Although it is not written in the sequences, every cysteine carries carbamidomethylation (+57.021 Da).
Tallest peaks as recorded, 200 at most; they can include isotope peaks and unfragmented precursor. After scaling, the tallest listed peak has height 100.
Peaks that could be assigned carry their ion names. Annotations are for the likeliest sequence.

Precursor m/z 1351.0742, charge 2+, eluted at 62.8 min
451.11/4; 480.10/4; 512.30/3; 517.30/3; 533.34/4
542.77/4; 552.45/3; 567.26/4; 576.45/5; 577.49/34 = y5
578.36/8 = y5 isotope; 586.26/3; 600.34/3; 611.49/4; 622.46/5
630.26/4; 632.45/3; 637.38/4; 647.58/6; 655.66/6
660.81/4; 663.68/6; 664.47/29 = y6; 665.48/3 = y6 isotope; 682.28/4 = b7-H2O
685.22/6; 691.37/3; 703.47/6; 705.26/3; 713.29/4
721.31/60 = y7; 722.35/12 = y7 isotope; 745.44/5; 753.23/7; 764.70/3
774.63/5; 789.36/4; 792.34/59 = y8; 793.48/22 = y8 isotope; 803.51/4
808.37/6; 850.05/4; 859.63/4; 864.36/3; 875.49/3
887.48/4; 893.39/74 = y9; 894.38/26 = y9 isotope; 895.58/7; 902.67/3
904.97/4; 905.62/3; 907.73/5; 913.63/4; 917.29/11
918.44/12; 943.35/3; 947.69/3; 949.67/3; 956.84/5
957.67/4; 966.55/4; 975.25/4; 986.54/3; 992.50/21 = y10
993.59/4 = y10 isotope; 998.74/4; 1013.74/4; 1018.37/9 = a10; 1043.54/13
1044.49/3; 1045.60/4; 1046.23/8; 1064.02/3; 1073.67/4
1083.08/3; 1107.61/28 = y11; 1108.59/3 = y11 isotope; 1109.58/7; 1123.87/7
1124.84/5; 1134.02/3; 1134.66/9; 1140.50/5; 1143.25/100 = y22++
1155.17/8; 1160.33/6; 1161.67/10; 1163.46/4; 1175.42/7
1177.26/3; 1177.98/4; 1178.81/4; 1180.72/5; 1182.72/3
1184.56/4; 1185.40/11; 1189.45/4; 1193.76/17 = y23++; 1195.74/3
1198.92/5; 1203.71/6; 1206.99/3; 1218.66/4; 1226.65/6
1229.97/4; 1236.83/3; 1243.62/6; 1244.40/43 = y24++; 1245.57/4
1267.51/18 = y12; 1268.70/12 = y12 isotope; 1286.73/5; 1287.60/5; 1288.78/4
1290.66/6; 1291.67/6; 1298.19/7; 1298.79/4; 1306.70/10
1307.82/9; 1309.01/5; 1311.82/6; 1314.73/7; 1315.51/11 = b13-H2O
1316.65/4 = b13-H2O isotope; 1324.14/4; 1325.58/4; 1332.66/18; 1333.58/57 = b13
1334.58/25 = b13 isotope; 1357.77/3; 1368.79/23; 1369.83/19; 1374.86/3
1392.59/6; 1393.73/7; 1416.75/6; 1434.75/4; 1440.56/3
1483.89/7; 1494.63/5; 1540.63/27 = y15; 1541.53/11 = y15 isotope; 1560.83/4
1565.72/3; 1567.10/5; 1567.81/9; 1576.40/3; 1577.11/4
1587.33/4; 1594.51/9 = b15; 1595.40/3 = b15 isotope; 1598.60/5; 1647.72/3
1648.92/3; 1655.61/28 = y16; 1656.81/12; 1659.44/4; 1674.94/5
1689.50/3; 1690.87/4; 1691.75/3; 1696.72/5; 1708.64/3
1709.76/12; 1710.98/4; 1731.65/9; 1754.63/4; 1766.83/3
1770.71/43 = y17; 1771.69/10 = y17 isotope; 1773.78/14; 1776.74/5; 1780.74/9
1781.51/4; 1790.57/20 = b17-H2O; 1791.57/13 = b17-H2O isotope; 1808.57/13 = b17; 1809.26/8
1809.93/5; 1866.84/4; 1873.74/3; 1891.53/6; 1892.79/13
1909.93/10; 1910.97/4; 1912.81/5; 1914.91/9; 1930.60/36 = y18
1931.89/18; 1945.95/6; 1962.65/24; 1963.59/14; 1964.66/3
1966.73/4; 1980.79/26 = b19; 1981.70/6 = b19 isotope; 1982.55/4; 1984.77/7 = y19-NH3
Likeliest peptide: TITTPDAACDDGDTCDVTAGSPTFGR (very high, 99%)
Formula: C108H169N31O46S2; Theoretical neutral mass: 2700.1279 Da; Error: +2.2 ppm; Intensity explained: 50%; Cleavages seen: 16 of 25; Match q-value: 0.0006; From protein: Lipoprotein (MXAN_7039, Q1CWS1); Location: 676-701; Organism: Myxococcus xanthus; Neutral mass: 2700.134 Da; Peptide ends: one end was not made by the enzyme; Residues the ladder does not order: T1-I2, P5-A8, G12-D13, P22-R26

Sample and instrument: The sample under study is from Myxococcus xanthus DK 1622. Recorded for this sample: strain: DK1622; material: colony cells from interaction zone; medium: CTT agar (1.5%); pairing: wild type with wild type (non-boundary); genotype: wild type. The protein sample was treated with trypsin for digestion. Instrument: LTQ Orbitrap Velos, CID. The fragment scans are low resolution (about ±0.5 m/z).